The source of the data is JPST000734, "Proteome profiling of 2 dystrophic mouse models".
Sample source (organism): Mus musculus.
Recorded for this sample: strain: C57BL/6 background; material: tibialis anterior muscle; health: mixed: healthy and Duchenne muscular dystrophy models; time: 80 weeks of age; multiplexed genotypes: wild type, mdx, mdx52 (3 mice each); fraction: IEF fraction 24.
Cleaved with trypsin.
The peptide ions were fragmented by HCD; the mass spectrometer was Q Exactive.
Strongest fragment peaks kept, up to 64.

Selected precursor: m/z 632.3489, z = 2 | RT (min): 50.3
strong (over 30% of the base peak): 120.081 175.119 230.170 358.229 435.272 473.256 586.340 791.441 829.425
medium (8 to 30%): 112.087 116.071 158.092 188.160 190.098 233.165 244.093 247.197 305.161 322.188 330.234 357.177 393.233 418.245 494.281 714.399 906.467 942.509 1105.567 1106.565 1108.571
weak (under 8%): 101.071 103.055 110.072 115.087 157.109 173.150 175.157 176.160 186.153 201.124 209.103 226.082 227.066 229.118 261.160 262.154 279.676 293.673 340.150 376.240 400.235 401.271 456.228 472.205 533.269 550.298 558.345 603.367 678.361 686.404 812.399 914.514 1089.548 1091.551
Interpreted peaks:
y1 175.12
y2 322.19
y3 435.27
y4 550.30
y5 678.36
y6 791.44
y7 906.47
b1 358.23
b2 473.26
b3 586.34
b4 714.40
b5 829.43
b6 942.51
y1-H2O 157.11
y1-NH3 158.09
y2-NH3 305.16
y3-NH3 418.25
y4-NH3 533.27
b2-NH3 456.23
b5-NH3 812.40
a1 330.23
a3 558.35
a4 686.40
a6 914.51
DL-CO internal 201.12
DL internal 229.12
LF-CO internal 233.17
QD internal 244.09
LF internal 261.16
DLQ internal 357.18
DLQD internal 472.21
imm(Q) 101.07
imm(R-NH3) 112.09
imm(F) 120.08
cleaved tag 230.17
First choice: [TMT6plex]-QDLQDLFR (0.99)
Chemical formula: C53[13C]4H91N14[15N]O17
Precursor error: +0.8 ppm
Bonds covered: 7 of 7
Protein match: Carnitine O-palmitoyltransferase 1, muscle isoform (Cpt1b, Q924X2)
Position in protein: 627-634
Species: Mus musculus
Neutral mass: 1262.683 Da